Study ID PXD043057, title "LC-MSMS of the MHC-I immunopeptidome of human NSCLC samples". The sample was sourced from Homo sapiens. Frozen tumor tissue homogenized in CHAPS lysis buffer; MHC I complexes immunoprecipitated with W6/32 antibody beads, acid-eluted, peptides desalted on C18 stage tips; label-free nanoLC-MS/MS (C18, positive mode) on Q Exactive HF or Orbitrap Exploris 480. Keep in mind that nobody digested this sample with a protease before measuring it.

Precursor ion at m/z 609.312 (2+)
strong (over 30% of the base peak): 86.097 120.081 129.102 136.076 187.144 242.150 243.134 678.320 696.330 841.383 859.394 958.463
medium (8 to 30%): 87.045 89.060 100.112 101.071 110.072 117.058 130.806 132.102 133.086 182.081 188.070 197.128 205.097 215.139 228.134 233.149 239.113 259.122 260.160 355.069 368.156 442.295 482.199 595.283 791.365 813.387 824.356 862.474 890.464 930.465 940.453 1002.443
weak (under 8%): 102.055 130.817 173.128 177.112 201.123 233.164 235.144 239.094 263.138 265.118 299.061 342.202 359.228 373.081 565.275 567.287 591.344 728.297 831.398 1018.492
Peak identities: 841.383 (b7-H2O); 859.394 (b7); 678.320 (b6-H2O); 136.076 (immonium Y); 242.150 (y2-H2O); 243.134 (y2-NH3); 86.097 (immonium L/I); 696.330 (b6); 187.144 (int LT-CO); 958.463 (b8); 101.071 (immonium Q); 260.160 (y2); 595.283 (b5); 228.134 (int NL); 132.102 (y1); 197.128 (int LT-H2O); 940.453 (b8-H2O); 110.072 (immonium H); 215.139 (int LT); 482.199 (b4); 239.113 (b2); 368.156 (b3); 930.465 (a8); 235.144 (int YV-CO); 831.398 (a7); 567.287 (a5); 265.118 (int TY); 102.055 (immonium E); 263.138 (int YV); 342.202 (y3-NH3); 359.228 (y3)
Best hit: THENLTYVQL
Estimated probability: 99%
Monoisotopic mass: 1216.6088 Da
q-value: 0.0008
Neutral mass: 1216.609 Da
Order not fixed by the main ion series: T1-H2